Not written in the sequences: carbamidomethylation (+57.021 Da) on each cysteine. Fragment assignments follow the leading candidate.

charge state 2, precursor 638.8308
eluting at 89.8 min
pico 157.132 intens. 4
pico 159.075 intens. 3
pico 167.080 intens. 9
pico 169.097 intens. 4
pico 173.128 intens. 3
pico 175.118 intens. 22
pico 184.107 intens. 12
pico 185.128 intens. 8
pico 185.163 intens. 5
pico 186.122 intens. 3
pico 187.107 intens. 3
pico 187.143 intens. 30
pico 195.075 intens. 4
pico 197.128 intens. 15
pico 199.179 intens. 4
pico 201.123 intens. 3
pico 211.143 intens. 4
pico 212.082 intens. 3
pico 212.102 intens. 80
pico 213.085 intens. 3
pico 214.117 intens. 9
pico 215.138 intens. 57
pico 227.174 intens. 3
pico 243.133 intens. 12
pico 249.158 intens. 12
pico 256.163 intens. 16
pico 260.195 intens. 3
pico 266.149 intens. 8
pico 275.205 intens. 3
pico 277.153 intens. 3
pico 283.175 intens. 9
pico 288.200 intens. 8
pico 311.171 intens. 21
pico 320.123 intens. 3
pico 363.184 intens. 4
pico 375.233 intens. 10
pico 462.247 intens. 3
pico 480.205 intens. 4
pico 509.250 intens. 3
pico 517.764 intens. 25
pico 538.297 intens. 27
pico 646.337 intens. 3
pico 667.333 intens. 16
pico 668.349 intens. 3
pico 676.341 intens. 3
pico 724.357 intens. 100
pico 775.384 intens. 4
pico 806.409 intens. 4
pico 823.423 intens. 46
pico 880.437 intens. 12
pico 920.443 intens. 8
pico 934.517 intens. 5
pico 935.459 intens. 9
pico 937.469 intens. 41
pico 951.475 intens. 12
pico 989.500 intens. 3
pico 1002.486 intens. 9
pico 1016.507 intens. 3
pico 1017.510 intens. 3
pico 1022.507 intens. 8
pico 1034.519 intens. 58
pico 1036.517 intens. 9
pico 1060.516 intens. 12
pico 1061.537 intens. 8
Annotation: 175.118 y1, 288.200 y2, 375.233 y3, 538.297 y4, 667.333 y5, 724.357 y6, 823.423 y7, 937.469 y8, 1034.519 y9, 517.764 y9++, 243.133 b2, 920.443 y8-NH3, 1016.507 y9-H2O, 509.250 y9-NH3++, 215.138 a2, 173.128 int(SL-CO), 184.107 int(PN-CO), 186.122 int(NV-CO), 201.123 int(SL), 211.143 int(LP), 212.102 int(PN), 214.117 int(NV), 311.171 int(PNV), 1017.510 y9-H2O 13C
Best match: ELPNVGEYSLR [near certain, 99%]
Mods: none
Molecular formula: C56H89N15O19
Calculated monoisotopic mass: 1275.6459 Da
Mass error: +0.9 ppm
Backbone bonds with an ion: 9 of 10
Neutral mass: 1275.647 Da

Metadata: The sample was digested using trypsin. Recorded on Q Exactive.